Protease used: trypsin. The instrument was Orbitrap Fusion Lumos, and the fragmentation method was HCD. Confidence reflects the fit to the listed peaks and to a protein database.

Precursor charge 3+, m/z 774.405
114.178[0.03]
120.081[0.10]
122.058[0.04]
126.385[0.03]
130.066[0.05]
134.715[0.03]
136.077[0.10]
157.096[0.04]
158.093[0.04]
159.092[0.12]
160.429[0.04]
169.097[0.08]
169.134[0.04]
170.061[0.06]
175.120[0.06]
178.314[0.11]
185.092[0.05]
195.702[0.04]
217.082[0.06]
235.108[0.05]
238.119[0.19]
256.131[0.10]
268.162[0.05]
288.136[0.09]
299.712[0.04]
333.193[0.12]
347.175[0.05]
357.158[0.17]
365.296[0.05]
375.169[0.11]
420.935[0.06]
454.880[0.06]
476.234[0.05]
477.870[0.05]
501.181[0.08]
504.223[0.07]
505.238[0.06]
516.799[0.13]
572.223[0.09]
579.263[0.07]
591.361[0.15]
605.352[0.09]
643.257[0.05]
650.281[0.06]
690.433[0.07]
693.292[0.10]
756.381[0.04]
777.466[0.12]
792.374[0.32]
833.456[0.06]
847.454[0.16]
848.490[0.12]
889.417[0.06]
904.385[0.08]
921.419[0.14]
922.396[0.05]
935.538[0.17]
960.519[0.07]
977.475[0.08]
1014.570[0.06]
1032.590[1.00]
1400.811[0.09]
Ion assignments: 175.120: y1; 591.361: y5; 690.433: y6; 777.466: y7; 935.538: y9; 1032.590: y10; 516.799: y10^2+; 1400.811: y14; 288.136: b3; 375.169: b4; 579.263: b6; 792.374: b8; 921.419: b9; 158.093: y1-17; 1014.570: y10-18; 357.158: b4-18; 504.223: b5-18; 904.385: b9-17; 347.175: a4; 157.096: int(PS-28); 169.097: int(PA); 185.092: int(PS); 235.108: int(FS); 238.119: int(PAS-18); 256.131: int(PAS); 120.081: immonium F
ID: [Delta:H(2)C(2)]-GGFSFGNVEPASLPSASVFVLGR (confidence 85%) or anything else (confidence 15%)
PTMs: an acetaldehyde adduct on the N-terminus
Calculated monoisotopic mass: 2320.1852 Da
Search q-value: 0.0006